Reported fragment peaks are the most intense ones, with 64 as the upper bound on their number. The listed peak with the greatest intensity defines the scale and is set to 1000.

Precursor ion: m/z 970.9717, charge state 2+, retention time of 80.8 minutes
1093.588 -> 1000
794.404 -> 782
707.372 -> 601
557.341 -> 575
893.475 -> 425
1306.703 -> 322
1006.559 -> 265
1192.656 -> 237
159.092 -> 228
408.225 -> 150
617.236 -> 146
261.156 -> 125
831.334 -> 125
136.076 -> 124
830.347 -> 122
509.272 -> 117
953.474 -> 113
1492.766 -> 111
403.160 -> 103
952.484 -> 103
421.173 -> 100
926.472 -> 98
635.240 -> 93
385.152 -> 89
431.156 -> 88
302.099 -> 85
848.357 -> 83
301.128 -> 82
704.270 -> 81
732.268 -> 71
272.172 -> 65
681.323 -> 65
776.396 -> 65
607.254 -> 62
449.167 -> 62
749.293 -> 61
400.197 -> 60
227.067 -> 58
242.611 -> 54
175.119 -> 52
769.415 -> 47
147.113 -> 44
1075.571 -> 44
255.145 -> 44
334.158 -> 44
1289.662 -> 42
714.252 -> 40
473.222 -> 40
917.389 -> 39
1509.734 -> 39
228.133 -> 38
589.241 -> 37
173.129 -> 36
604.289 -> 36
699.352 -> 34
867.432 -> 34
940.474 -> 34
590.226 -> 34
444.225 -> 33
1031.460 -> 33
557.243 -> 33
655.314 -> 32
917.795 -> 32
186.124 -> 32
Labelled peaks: 147.11 = y_1 +K, 261.16 = y_3 +GG, 408.23 = y_4 +F, 509.27 = y_5 +T, 707.37 = y_7 +PT, 794.40 = y_8 +S, 893.48 = y_9 +V, 1006.56 = y_10 +L, 1093.59 = y_11 +S, 1192.66 = y_12 +V, 1306.70 = y_13 +N, 302.10 = b_3 +EDG, 449.17 = b_4 +F, 635.24 = b_5 +W, 749.29 = b_6 +N, 848.36 = b_7 +V, 186.12 = y_2-H2O, 776.40 = y_8-H2O, 1075.57 = y_11-H2O, 227.07 = b_2-H2O, 431.16 = b_4-H2O, 617.24 = b_5-H2O, 732.27 = b_6-NH3, 830.35 = b_7-H2O, 831.33 = b_7-NH3, 917.39 = b_8-H2O, 421.17 = a_4, 607.25 = a_5, 301.13 = internal WN, 334.16 = internal FW, 400.20 = internal WNV, 159.09 = immonium W
Top candidate: EDGFWNVSLVSPTTFGGK
Probability: 99%
Chemical formula: C89H129N21O28
Precursor error: -1.4 ppm
Explained intensity: 71%
Backbone bonds with an ion: 13 of 17
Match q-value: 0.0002
Species: Segatella baroniae
Neutral mass: 1939.929 Da

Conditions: The sample under study is from Segatella baroniae B14. Sample conditions: strain: B14; material: cells; medium: M2-B. Enzymatic digestion was performed using trypsin. The fragmentation method was HCD, and the measurements were made on Q Exactive HF.